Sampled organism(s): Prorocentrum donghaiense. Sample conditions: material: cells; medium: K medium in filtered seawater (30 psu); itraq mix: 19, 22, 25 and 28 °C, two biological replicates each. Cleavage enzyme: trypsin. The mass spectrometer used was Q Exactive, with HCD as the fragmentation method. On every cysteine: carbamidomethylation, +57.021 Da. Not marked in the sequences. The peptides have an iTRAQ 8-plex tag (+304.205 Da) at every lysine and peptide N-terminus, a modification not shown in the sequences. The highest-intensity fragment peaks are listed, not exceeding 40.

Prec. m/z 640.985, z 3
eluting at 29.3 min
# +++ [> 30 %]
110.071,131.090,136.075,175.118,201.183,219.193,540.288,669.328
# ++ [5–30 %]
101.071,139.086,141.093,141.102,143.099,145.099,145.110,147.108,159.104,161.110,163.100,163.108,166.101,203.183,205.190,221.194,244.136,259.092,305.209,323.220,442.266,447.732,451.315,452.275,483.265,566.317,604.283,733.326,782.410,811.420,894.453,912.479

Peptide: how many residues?
It contains 14 residues.

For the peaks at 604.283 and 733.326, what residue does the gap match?
Here the gap is 129.043, a match for glutamate (E) with its residue mass of 129.043.

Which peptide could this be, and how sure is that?
FNSGTTYIEGPQM[+15.9949]R
P(correct): 99%

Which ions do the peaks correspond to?
immonium Q = 101.071 | immonium Y = 136.075 | y1 = 175.118 | whole tag = 305.209 | b1 = 452.275 | y4-CH4SO = 483.265 | y5-CH4SO = 540.288 | b2 = 566.317 | y5 = 604.283 | y6-CH4SO = 669.328 | y6 = 733.326 | y7-CH4SO = 782.410 | b5 = 811.420 | b6-H2O = 894.453 | b6 = 912.479

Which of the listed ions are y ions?
y1, y5 and y6.

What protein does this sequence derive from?
Uncharacterized protein (PCOR1329_LOCUS72574, A0ABN9X1I9, Prorocentrum cordatum), residues 152 to 165.